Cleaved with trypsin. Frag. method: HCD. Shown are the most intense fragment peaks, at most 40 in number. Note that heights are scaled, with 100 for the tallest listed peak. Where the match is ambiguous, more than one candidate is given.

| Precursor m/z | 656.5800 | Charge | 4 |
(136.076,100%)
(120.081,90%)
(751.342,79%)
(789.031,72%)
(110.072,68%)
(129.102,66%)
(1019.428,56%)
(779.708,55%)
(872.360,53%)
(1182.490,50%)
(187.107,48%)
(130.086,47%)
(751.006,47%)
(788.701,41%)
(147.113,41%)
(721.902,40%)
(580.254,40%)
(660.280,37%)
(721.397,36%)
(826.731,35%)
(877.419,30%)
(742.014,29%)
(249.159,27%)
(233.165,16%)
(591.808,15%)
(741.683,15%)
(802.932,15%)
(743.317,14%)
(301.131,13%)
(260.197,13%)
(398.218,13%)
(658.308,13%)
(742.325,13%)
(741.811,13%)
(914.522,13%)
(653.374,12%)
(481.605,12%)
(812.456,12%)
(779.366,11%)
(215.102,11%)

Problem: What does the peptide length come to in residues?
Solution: Residue count: 19.

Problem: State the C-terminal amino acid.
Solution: Lysine, K.

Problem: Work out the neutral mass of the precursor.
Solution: Using (m/z − 1.00728) × 4, the mass is 2622.291 Da.

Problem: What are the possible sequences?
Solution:
  MRYEYEFYHYVKEQFHLLK (prob. 0.90)

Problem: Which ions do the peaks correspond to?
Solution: y1 at 147.113 | y2 at 260.197 | y11^2+ at 721.397 | y12^2+ at 802.932 | b4 at 580.254 | b5 at 743.317 | b6 at 872.360 | b7 at 1019.428 | b8 at 1182.490 | b9^2+ at 660.280 | b10^2+ at 741.811 | b16^3+ at 751.006 | b17^3+ at 788.701 | y1-H2O at 129.102 | y1-NH3 at 130.086 | internal YH at 301.131 | internal FHL at 398.218 | Imm-H at 110.072 | Imm-F at 120.081 | Imm-Y at 136.076 | y11^2+ isotope at 721.902 | b16^3+ isotope at 751.342 | b17^3+ isotope at 789.031

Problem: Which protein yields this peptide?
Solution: Uronyl 2-sulfotransferase (UST, Q9Y2C2), residues 341 to 359.